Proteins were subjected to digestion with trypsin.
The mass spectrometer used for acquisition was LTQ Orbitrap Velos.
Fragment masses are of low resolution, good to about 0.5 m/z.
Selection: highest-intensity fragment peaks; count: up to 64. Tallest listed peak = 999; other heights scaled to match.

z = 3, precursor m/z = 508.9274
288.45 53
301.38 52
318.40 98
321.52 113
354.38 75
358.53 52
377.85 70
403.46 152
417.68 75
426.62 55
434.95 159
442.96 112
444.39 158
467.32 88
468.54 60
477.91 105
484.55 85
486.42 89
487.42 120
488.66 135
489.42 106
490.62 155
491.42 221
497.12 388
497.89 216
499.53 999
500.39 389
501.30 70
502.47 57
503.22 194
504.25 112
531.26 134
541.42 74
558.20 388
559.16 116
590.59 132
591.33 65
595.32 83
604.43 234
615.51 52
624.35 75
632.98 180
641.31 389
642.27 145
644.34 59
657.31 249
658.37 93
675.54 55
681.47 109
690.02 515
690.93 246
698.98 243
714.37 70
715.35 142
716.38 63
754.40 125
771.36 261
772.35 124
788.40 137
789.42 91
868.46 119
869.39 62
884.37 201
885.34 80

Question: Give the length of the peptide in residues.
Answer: Number of residues: 14.

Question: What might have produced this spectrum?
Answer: RASEGGVNLHWGNK
Posterior probability: 99%

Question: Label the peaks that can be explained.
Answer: {"y4": 504.25, "y5": 641.31, "y6": 754.40, "y7": 868.46, "y7 2+": 434.95, "y8 2+": 484.55, "y10 2+": 541.42, "b6": 558.20, "b7": 657.31, "b8": 771.36, "b9": 884.37, "b9 2+": 442.96, "b11 2+": 604.43, "b12 2+": 632.98, "b13 2+": 690.02, "b11-H2O 2+": 595.32, "b6 M+1": 559.16, "y5 M+1": 642.27, "b7 M+1": 658.37, "b8 M+1": 772.35, "y7 M+1": 869.39, "b9 M+1": 885.34}

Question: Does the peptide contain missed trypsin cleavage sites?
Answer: Missed cleavages: 1; C-terminal to R1.

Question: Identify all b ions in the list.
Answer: b6, b7, b8, b9, b11, b12 and b13.

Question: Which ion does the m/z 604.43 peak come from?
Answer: Ion: b11 2+. m/z: 604.43. Corresponds to the first 11 residues (RASEGGVNLHW), charge 2+.